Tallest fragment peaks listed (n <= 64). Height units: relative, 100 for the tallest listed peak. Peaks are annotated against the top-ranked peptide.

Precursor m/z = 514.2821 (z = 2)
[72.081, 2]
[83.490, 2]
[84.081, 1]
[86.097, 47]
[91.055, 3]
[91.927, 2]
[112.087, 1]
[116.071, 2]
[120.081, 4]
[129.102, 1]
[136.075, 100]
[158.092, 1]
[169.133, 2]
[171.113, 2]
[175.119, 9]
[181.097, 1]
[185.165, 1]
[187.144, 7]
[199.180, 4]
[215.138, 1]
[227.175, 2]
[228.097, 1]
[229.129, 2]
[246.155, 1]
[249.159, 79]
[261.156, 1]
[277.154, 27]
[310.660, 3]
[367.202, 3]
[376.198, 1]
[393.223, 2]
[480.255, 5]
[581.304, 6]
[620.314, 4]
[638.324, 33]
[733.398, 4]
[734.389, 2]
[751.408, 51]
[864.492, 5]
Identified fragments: y1 +R (175.119), y2 +A (246.155), y3 +F (393.223), y4 +S (480.255), y5 +T (581.304), y6 +G (638.324), y7 +L (751.408), y8 +L (864.492), b2 +YL (277.154), y1-NH3 (158.092), y2-NH3 (229.129), y3-NH3 (376.198), y6-H2O (620.314), y6-H2O++ (310.660), y7-H2O (733.398), y7-NH3 (734.389), y7-H2O++ (367.202), a2 (249.159), LG internal (171.113), LL-CO internal (199.180), LL internal (227.175), Imm-L/I (86.097), Imm-R-NH3 (112.087), Imm-F (120.081), Imm-Y (136.075)
What it could be:
#1 YLLGTSFAR - confident, 99%
Modified residues: none
Bonds covered: 8 of 8
Measured neutral mass: 1026.550 Da
Order not fixed by the main ion series: none

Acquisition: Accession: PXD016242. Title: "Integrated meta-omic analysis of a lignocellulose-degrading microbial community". Sample details: organism: SEM1b microbial consortium (Ruminiclostridium thermocellum, Coprothermobacter proteolyticus, Methanothermobacter thermautotrophicus and others); material: cells from culture; medium: spruce cellulose medium; time: 18 h. The protease used was trypsin. The spectra come from Q Exactive, and fragmentation was by HCD.